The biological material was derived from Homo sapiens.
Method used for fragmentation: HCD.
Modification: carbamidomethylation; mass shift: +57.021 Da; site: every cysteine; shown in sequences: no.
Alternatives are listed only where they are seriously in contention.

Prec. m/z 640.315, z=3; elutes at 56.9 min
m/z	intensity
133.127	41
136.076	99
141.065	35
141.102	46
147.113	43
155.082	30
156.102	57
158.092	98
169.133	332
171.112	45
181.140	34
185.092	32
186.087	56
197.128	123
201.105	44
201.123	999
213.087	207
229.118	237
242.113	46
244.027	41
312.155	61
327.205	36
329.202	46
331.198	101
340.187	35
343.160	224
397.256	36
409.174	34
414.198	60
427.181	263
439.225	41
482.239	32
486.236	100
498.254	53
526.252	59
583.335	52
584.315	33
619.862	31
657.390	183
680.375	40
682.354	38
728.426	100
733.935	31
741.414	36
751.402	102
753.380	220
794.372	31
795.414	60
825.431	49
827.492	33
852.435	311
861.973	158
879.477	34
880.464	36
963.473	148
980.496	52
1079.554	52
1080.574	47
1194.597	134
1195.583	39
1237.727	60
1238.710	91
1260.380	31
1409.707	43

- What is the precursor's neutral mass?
  1917.923 Da = 3 × (m/z − 1.00728).

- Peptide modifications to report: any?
  Nope.

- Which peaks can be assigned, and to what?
  y1 147.113; internal GP 155.082; internal NA-CO 158.092; internal PD-CO 185.092; internal NA 186.087; a2 201.123; internal PD 213.087; b2 229.118; internal PDV 312.155; b3 343.160; y3 397.256; b4 414.198; internal PDVD 427.181; y8-NH3^2 482.239; internal PDVDV 526.252; y4 583.335; y6 795.414; y7 852.435; y8-NH3 963.473; y8 980.496; y9 1079.554; y10 1194.597

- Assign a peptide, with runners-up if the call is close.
  DINAPDVDVQGPDWHLK (confidence 99%)

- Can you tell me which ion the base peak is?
  The peak at m/z 201.123 is a2: the first 2 residues (DI), charge 1+, minus CO.

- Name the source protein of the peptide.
  Neuroblast differentiation-associated protein AHNAK (AHNAK, Q09666), residues 3133 to 3149.

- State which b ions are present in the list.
  b2, b3 and b4.

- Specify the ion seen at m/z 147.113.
  The annotation at m/z 147.113 is y1, which stands for the last residue (K), charge 1+.